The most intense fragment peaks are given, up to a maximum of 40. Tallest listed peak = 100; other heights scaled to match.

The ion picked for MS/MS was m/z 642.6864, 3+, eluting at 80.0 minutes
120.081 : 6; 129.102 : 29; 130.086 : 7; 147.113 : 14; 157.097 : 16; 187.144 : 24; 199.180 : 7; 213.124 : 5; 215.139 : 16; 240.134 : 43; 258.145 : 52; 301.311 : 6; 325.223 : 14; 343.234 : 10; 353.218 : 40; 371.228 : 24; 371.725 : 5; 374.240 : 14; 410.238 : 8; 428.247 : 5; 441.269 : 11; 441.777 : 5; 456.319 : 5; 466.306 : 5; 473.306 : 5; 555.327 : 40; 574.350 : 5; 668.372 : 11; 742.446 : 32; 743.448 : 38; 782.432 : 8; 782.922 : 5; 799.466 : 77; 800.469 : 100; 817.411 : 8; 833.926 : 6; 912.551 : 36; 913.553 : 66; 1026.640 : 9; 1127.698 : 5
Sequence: RVRQLLDLDPEVECLK
Estimated confidence: fairly confident, 90%
Modified residues: none
Elemental formula: C83H144N24O26S
Calculated monoisotopic mass: 1925.0404 Da
Error: -1.6 ppm
Intensity explained: 17%
Protein match: Golgi phosphoprotein 3 (Golph3, Q9CRA5)
Observed mass: 1925.037 Da
Residues whose order the peaks leave open: R1-D7, L8-D9, P10-E11, V12-E13
What each peak is:
ion	m/z
b9 2+	555.327
y1-H2O	129.102
y1	147.113
b11 2+	668.372
b7 2+	441.269
y7	817.411
b13 2+	782.432
y1-NH3	130.086
b2-NH3 2+	120.081
b14 2+	833.926

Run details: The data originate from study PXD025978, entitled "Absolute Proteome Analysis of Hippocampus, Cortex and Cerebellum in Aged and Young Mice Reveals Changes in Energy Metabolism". The material is from Mus musculus. The sample: strain: C57BL/10J; extract: SDS lysate, MED FASP LysC and trypsin digest. Protease: trypsin. The spectra come from Q Exactive HF, and fragmentation was by HCD.